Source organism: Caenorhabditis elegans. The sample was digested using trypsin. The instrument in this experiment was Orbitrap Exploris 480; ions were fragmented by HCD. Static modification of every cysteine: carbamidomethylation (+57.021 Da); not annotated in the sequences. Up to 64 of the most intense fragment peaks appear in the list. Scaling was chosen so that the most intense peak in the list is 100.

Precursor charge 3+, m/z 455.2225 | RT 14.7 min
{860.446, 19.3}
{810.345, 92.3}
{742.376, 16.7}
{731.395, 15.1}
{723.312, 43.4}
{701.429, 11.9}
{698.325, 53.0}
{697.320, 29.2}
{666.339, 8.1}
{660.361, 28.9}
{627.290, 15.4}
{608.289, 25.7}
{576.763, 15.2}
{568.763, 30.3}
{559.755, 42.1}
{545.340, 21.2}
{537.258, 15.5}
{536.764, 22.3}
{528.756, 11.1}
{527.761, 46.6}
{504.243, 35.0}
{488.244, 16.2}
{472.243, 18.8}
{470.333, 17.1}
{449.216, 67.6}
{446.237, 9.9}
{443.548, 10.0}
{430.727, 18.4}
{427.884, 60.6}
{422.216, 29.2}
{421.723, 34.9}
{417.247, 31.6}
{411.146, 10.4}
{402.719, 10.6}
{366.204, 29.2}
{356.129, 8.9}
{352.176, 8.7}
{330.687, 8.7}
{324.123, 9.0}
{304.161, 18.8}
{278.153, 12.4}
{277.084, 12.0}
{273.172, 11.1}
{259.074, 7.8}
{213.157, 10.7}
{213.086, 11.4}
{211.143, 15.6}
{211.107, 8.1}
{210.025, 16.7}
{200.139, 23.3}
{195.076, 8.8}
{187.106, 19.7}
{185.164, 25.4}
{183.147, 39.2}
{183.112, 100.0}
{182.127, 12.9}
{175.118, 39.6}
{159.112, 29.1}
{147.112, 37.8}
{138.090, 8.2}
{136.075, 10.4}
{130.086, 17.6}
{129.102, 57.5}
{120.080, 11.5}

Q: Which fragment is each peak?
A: y_1 at 175.118, y_2 at 304.161, y_3 at 417.247, y_4 at 545.340, y_4(2+) at 273.172, y_5 at 660.361, y_5(2+) at 330.687, y_6 at 731.395, y_6(2+) at 366.204, y_7 at 860.446, y_7(2+) at 430.727, y_8(2+) at 504.243, y_9(2+) at 568.763, y_7-H2O(2+) at 421.723, y_7-NH3(2+) at 422.216, y_8-CH4SO(2+) at 472.243, y_9-CH4SO(2+) at 536.764, y_9-H2O(2+) at 559.755, b_2-NH3 at 211.107, a_2 at 200.139, precursor-H2O(3+) at 449.216

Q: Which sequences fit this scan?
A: QVEM[Oxidation]EADKLER
Confidence in the match: 0.99
Could also be: none

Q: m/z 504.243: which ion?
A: Ion y_8(2+) is the peak at m/z 504.243: the last 8 residues (MEADKLER), charge 2+.

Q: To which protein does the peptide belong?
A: S phase cyclin A-associated protein in the endoplasmic reticulum N-terminal domain-containing protein (scpr-1, G5EGE8), residues 409 to 419.

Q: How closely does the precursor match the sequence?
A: m/z (calc) = 455.2223; error = +0.5 ppm.